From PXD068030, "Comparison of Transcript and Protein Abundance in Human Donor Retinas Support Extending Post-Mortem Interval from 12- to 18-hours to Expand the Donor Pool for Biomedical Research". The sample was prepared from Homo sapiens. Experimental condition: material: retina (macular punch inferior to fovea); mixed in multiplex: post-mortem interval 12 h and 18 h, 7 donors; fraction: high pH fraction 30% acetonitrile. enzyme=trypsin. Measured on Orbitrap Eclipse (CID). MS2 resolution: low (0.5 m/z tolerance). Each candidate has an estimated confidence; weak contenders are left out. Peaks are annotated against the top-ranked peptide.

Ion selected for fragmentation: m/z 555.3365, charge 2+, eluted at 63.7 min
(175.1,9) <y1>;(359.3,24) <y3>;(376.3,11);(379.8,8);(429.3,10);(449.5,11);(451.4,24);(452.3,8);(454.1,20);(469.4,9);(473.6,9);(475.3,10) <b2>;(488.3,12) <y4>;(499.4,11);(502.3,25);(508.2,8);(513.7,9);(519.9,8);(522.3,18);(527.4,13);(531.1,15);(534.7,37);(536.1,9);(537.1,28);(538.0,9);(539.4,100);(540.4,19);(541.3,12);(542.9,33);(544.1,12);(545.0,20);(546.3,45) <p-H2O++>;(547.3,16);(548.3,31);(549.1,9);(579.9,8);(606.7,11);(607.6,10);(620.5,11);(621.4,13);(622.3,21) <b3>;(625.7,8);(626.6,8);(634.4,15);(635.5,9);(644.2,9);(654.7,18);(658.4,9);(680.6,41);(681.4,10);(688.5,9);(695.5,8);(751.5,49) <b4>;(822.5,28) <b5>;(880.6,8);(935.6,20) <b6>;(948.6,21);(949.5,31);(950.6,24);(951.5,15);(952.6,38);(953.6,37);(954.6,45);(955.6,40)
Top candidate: (tmtpro)-GIFEALR
Chance of being right: 0.60
Could also be: none